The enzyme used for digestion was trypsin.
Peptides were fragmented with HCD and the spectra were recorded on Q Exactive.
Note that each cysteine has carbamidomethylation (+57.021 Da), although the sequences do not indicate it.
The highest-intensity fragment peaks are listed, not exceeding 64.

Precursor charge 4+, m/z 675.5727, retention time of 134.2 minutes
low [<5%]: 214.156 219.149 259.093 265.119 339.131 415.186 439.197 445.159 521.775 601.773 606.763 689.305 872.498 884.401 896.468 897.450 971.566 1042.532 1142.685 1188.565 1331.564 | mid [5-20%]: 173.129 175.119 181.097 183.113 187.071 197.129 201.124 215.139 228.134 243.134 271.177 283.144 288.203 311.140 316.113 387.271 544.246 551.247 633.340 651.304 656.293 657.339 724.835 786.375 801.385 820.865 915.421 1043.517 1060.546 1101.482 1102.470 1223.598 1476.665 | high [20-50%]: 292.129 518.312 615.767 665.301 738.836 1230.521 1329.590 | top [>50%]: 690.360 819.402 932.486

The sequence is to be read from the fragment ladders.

The precursor ion (m/z 675.5727, charge 4+) has a neutral mass of 2698.262 Da.

y-ion ladder, read starting at the C-terminus, from H2O plus a proton (19.018):
y1 175.119: +156.101 = R
y2 288.203: +113.084 = L/I
y3 387.271: +99.068 = V
y4 518.312: +131.041 = M
y5 633.340: +115.028 = D
y6 690.360: +57.020 = G
y7 819.402: +129.042 = E
y8 932.486: +113.084 = L/I
y9 1060.546: +128.060 = Q
y10 1223.598: +163.052 = Y
From the last y ion to the whole peptide (MH+): 1475.67 = a gap that this step does not resolve

b series | from N-terminus | start H+ (1.007):
b? 544.246: +543.239 = a gap that this step does not resolve
b? 657.339: +113.093 = L/I
b? 786.375: +129.036 = E
b? 915.421: +129.046 = E
b? 1101.482: +186.061 = a gap that may be W, or A + D, or E + G (this step gives no order)
b? 1230.521: +129.039 = E
b? 1329.590: +99.069 = V
b? 1476.665: +147.075 = F

Result: [543.239]LEE[186.061]EVFYQLEGDMVLR, incomplete where a mass is shown. L is written for L/I.

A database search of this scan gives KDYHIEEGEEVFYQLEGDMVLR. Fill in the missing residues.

543.239: KDYH, 543.244 by calculation
186.061: GE, 186.064 by calculation
The peptide's calculated mass is 2698.258 Da.

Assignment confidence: high
Assignments: 175.119 = y1; 187.071 = int(EG); 215.139 = int(IE-CO); 243.134 = int(IE); 259.093 = int(EE); 271.177 = y2-NH3; 283.144 = int(FY-CO); 288.203 = y2; 292.129 = int(YQ); 311.140 = int(FY); 316.113 = int(EEG); 387.271 = y3; 439.197 = int(FYQ); 445.159 = int(EEGE); 518.312 = y4; 521.775 = y9-H2O 2+; 544.246 = b4; 551.247 = b9 2+; 606.763 = b10-H2O 2+; 615.767 = b10 2+; 633.340 = y5; 656.293 = b11-H2O 2+; 657.339 = b5; 665.301 = b11 2+; 690.360 = y6; 738.836 = b12 2+; 786.375 = b6; 801.385 = y7-H2O; 819.402 = y7; 884.401 = b14 2+; 915.421 = b7; 932.486 = y8; 1042.532 = y9-H2O; 1043.517 = y9-NH3; 1060.546 = y9; 1101.482 = b9; 1223.598 = y10; 1230.521 = b10; 1329.590 = b11; 1476.665 = b12